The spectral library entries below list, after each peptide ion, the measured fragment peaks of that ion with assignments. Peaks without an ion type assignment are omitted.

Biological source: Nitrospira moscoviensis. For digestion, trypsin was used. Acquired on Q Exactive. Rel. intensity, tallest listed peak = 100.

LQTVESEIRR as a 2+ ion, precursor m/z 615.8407
```
86.097 <100> "immonium L/I"
101.071 <4> "immonium Q"
112.087 <20> "immonium R-NH3"
158.092 <5> "y1-NH3"
173.128 <6> "int(TV-CO)"
175.118 <71> "y1"
201.123 <7> "int(TV)"
212.103 <5> "int(QT-H2O)"
225.122 <26> "b2-NH3"
230.113 <5> "int(QT)"
242.149 <59> "b2"
325.186 <15> "b3-H2O"
326.169 <5> "b3-NH3"
330.692 <13> "y5²⁺"
343.195 <18> "b3"
444.303 <9> "y3"
444.748 <10> "y7²⁺"
486.262 <9> "y8-H2O²⁺"
495.271 <16> "y8²⁺"
550.294 <7> "y9-H2O²⁺"
550.794 <9> "y9-NH3²⁺"
559.297 <18> "y9²⁺"
606.836 <14> "parent-H2O²⁺"
607.331 <15> "parent-NH3²⁺"
643.352 <13> "y5-NH3"
660.368 <12> "y5"
772.390 <18> "y6-NH3"
789.413 <10> "y6"
871.456 <8> "y7-NH3"
888.482 <6> "y7"
972.507 <28> "y8-NH3"
989.524 <16> "y8"
1056.559 <8> "b9"
```
Confidence: almost certain, 99%

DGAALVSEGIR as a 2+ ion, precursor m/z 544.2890
```
86.097 <24> "immonium L/I"
88.039 <4> "a1"
101.071 <2> "int(GA-CO)"
115.086 <3> "int(AA-CO)"
129.065 <3> "int(GA)"
143.081 <2> "int(AA)"
145.060 <8> "a2"
157.133 <14> "int(AL-CO)"
158.091 <3> "y1-NH3"
171.112 <2> "int(GI)"
173.055 <65> "b2"
175.118 <19> "y1"
185.128 <10> "int(AL)"
185.164 <4> "int(LV-CO)"
200.102 <7> "int(GAA)"
213.158 <2> "int(LV)"
216.097 <11> "a3"
226.081 <3> "b3-H2O"
244.091 <100> "b3"
256.164 <3> "int(AAL)"
271.175 <2> "y2-NH3"
274.102 <4> "int(SEG)"
287.133 <3> "a4"
297.118 <4> "b4-H2O"
300.155 <3> "int(EGI)"
315.128 <42> "b4"
328.196 <5> "y3-NH3"
345.223 <21> "y3"
400.218 <6> "a5"
410.202 <3> "b5-H2O"
428.211 <7> "b5"
457.238 <2> "y4-NH3"
474.265 <7> "y4"
561.296 <56> "y5"
642.348 <2> "y6-H2O"
643.338 <2> "y6-NH3"
660.364 <70> "y6"
773.447 <47> "y7"
844.485 <32> "y8"
```
Confidence: almost certain, 99%

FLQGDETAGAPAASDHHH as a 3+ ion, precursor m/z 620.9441
```
129.065 <10> "int(AG)"
141.101 <20> "int(AP-CO)"
156.076 <48> "y1"
169.096 <24> "int(AP)"
173.054 <7> "int(GD)"
230.112 <9> "int(TAG)"
233.164 <100> "a2"
242.149 <9> "int(LQ)"
261.159 <20> "b2"
275.123 <50> "y2-H2O"
293.134 <21> "y2"
301.115 <10> "int(QGD)"
327.164 <8> "int(PAAS)"
346.120 <8> "int(DET)"
430.194 <36> "y3"
436.193 <41> "y8²⁺"
579.252 <22> "int(PAASDH)"
632.256 <9> "y5"
703.285 <32> "y6"
774.331 <26> "y7"
844.384 <9> "b8-H2O"
853.361 <12> "y8-H2O"
871.376 <74> "y8"
999.434 <20> "y10"
```
Confidence: almost certain, 99%

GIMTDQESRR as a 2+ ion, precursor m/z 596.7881
```
86.097 <12> "immonium L/I"
104.053 <74> "immonium M"
112.087 <24> "immonium R-NH3"
143.117 <100> "a2"
171.112 <37> "b2"
175.118 <68> "y1"
205.100 <7> "int(MT-CO)"
233.095 <10> "int(MT)"
302.153 <8> "b3"
329.171 <10> "y5-H2O²⁺"
329.666 <17> "y5-NH3²⁺"
338.178 <94> "y5²⁺"
401.224 <10> "y3-NH3"
418.251 <7> "y3"
446.215 <11> "y7²⁺"
503.226 <6> "y8-NH3²⁺"
511.734 <29> "y8²⁺"
529.282 <15> "y4-H2O"
530.268 <8> "y4-NH3"
547.288 <8> "y4"
587.787 <17> "parent-H2O²⁺"
658.326 <9> "y5-NH3"
773.346 <13> "y6-NH3"
874.401 <18> "y7-NH3"
1005.437 <18> "y8-NH3"
1018.455 <8> "b9"
```
Confidence: almost certain, 99%